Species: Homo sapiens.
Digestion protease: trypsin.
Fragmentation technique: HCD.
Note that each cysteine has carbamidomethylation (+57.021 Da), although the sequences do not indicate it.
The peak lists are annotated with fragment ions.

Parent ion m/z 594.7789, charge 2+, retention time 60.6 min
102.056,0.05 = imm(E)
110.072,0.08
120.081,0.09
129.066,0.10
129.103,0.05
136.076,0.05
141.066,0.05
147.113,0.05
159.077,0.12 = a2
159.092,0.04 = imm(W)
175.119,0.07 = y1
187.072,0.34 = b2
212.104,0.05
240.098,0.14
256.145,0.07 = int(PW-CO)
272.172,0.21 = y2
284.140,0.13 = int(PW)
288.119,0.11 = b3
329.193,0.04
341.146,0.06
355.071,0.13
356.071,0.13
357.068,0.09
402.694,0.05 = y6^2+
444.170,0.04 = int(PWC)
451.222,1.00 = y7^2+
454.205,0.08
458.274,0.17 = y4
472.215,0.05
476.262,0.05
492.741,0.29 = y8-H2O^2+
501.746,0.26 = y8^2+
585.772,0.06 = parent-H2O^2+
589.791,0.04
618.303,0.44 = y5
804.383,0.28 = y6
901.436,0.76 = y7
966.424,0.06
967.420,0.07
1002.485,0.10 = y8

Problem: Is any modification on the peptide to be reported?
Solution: None to report.

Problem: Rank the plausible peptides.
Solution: GETPWCSVPR [0.99]